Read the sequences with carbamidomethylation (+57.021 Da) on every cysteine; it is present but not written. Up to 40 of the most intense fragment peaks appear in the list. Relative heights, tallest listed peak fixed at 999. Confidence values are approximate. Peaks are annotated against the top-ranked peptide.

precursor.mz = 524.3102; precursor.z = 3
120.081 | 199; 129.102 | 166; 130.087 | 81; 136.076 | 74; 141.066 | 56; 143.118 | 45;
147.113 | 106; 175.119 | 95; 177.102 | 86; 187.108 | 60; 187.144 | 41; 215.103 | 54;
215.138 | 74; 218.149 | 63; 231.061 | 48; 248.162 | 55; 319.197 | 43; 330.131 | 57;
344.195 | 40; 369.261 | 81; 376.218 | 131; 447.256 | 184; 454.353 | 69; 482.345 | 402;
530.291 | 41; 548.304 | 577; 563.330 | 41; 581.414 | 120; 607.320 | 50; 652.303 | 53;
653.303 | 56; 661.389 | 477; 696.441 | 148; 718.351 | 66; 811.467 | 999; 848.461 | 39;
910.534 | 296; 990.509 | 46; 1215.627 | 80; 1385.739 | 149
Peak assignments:
* 120.08 = b2-17^2
* 129.10 = y1-18
* 130.09 = y1-17
* 147.11 = y1
* 187.11 = int(VD-28)
* 187.14 = int(IT-28)
* 215.10 = int(VD)
* 215.14 = int(IT)
* 218.15 = y2
* 231.06 = int(DD)
* 319.20 = y3
* 330.13 = int(VDD)
* 369.26 = b3
* 376.22 = y4
* 447.26 = y5
* 454.35 = a4
* 482.35 = b4
* 530.29 = y6-18
* 548.30 = y6
* 581.41 = b5
* 661.39 = y7
* 696.44 = b6
* 811.47 = b7
* 910.53 = b8
* 990.51 = y10
Proposed peptides:
- RVLIVDDVITAGTAK 0.99
Mods: none
Monoisotopic mass: 1569.9090 Da
Precursor error: -0.2 ppm
Intensity explained: 82%
Cleavages seen: 12 of 14
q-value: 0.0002
Species: Verticillium dahliae
Observed mass: 1569.909 Da

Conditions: The sample under study is from Verticillium dahliae JR2. The sample: strain: JR2; material: mycelium; medium: simulated xylem medium; time: 2 days; extract: GFP pull-down eluate. Digestion of the proteins employed trypsin. Instrument | Q Exactive HF. Fragment m/z values are singly charged equivalents where a charge could be assigned, and as recorded otherwise.